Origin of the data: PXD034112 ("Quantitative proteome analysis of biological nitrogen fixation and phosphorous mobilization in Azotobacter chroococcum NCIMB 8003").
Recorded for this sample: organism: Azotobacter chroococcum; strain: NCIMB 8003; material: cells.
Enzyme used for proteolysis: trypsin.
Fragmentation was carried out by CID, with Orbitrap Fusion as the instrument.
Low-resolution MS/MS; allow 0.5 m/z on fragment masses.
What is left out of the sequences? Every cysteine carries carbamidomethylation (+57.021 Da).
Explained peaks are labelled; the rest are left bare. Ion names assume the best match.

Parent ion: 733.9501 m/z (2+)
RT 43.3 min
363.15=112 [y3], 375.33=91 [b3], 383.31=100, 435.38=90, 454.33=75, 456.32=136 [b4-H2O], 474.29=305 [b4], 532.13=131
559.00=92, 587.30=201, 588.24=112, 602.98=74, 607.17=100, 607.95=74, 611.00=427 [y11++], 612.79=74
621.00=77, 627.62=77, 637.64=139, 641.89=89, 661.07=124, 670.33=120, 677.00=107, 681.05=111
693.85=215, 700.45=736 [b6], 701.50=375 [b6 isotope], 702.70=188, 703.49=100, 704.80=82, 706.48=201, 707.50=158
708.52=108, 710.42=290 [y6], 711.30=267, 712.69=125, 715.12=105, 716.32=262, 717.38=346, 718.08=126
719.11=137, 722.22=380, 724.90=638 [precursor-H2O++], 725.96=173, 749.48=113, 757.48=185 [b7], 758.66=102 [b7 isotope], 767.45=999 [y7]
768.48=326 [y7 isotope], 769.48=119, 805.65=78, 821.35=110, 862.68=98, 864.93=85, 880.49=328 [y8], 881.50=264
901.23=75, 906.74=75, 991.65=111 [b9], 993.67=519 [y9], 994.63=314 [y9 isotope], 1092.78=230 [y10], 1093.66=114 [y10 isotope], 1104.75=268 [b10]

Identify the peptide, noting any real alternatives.
VFKVLLGPHISEK
Certainty: 99%

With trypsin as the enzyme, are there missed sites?
1, located after K3.

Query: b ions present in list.
b3, b4, b6, b7, b9 and b10.

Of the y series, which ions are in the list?
y3, y6, y7, y8, y9, y10 and y11.

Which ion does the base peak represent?
For m/z 767.45, the assignment is y7: the last 7 residues (GPHISEK), charge 1+.